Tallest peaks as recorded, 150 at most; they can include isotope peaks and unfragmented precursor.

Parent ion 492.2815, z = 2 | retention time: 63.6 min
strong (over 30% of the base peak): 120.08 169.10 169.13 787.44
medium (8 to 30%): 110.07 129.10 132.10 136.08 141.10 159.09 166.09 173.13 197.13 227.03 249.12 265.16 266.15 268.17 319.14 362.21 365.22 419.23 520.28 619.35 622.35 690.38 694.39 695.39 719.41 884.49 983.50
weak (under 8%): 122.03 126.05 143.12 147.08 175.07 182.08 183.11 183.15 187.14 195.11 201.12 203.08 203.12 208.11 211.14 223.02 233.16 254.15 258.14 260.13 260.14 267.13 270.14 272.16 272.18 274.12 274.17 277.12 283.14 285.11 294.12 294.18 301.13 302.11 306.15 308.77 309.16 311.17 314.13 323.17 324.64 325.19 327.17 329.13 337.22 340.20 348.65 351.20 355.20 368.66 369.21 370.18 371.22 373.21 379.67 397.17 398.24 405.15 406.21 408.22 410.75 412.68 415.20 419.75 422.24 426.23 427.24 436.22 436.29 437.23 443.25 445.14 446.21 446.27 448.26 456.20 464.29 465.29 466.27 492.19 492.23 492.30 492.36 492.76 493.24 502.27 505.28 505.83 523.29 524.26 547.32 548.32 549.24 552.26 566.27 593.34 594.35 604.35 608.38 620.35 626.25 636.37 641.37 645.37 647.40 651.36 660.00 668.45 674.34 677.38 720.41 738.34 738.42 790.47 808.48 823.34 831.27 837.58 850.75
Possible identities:
- VPPAVPGVTF | confident
PTMs: none | Calculated mass: 982.5488 Da | Share of listed intensity explained: 40% | Precursor neutral mass: 982.548 Da
Marked peaks: [(120.08, "Imm-F"), (166.09, "y1"), (169.13, "a2"), (197.13, "b2"), (249.12, "y2-H2O"), (254.15, "VPG internal"), (258.14, "GVT internal"), (266.15, "PPA internal"), (267.13, "y2"), (268.17, "PAV internal"), (294.18, "b3"), (325.19, "AVPG internal"), (337.22, "a4"), (355.20, "PGVT internal"), (365.22, "b4"), (422.24, "PAVPG internal"), (436.29, "a5"), (446.27, "b5-H2O"), (464.29, "b5"), (465.29, "b5 isotope"), (502.27, "y5-H2O"), (520.28, "y5"), (619.35, "y6"), (620.35, "y6 isotope"), (690.38, "y7"), (787.44, "y8"), (884.49, "y9")]

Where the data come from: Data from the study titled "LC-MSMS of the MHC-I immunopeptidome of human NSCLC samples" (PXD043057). The analysed material came from Homo sapiens. Sample conditions: material: lung tumor tissue; clinical group: non-small cell lung carcinoma; extract: MHC class I immunoprecipitation (W6/32), eluted peptides. No protease was used to prepare these peptides. Instrument | orbitrap.